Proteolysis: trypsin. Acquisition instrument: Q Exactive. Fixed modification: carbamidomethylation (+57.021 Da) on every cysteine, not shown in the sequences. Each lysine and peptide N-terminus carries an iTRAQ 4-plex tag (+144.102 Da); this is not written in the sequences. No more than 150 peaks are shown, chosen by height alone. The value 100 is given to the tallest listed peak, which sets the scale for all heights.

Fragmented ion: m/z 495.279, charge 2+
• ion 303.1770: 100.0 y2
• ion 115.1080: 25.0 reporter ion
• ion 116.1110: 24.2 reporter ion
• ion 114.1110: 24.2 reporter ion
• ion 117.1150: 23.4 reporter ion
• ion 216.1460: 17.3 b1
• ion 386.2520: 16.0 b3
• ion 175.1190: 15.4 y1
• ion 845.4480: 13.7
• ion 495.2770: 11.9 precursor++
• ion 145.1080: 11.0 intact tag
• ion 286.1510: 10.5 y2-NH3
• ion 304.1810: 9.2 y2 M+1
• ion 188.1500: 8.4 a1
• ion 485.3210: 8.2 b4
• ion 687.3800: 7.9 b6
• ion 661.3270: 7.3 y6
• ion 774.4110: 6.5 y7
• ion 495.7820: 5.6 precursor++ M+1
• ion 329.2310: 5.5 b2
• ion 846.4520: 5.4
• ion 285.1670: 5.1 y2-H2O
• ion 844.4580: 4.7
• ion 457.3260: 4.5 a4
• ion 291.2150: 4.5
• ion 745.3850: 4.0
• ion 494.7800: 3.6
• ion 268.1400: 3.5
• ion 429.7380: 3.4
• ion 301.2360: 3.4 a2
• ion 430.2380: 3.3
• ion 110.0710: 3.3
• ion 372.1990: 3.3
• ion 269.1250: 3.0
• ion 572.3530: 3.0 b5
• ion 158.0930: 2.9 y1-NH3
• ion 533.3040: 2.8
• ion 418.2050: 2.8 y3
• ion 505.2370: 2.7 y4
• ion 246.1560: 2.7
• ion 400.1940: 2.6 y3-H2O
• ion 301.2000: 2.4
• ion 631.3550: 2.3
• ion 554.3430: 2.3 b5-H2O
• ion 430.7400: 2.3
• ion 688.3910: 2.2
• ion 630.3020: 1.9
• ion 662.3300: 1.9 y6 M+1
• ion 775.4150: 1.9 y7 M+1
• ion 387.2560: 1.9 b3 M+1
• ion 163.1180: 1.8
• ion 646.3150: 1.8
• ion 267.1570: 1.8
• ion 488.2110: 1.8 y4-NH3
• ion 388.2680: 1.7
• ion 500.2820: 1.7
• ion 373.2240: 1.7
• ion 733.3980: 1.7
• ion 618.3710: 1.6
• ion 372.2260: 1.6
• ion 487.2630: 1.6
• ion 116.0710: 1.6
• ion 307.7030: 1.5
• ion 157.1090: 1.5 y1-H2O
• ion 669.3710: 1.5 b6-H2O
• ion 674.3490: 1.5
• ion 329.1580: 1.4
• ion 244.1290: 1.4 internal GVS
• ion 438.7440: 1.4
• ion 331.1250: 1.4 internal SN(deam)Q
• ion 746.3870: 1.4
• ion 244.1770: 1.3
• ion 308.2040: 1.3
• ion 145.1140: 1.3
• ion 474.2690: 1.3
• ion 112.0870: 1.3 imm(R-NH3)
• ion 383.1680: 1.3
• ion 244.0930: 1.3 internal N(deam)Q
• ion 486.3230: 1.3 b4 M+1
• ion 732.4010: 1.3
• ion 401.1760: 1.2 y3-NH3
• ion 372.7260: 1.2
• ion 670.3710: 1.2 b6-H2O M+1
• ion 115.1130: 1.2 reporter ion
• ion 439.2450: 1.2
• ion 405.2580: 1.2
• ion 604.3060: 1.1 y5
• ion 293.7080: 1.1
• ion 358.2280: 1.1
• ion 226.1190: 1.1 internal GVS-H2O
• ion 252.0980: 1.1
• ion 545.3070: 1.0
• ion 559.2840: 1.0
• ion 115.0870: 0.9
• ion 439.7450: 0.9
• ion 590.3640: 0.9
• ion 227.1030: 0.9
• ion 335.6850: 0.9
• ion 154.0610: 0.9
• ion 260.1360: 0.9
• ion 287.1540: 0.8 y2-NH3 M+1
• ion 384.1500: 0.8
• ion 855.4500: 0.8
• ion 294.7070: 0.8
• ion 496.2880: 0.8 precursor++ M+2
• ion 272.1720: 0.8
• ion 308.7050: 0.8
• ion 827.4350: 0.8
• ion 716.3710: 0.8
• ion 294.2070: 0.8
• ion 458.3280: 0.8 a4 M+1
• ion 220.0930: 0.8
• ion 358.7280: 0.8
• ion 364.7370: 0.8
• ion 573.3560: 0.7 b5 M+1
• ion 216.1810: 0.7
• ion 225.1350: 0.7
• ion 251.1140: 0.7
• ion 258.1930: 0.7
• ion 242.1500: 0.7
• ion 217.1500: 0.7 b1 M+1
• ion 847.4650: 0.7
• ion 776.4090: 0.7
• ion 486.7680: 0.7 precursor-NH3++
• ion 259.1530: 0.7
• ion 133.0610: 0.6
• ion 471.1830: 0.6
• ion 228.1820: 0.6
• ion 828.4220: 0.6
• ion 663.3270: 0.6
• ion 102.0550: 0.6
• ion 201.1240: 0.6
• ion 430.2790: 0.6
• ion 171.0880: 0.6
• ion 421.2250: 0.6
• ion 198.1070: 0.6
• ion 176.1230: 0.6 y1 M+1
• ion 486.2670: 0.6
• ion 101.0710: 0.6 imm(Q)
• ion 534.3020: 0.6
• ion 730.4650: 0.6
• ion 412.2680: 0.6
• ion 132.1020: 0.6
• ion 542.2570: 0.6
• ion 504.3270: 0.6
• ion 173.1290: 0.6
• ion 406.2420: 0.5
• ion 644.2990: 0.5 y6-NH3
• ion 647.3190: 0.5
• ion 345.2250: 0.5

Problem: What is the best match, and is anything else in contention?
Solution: AIGVSN(deam)QR, probability 0.99

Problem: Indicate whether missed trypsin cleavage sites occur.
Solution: Zero.

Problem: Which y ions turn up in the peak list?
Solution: y1, y2, y3, y4, y5, y6 and y7.

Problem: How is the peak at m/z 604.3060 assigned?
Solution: m/z 604.3060, ion y5, the last 5 residues (VSNQR), charge 1+.

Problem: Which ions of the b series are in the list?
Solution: b1, b2, b3, b4, b5 and b6.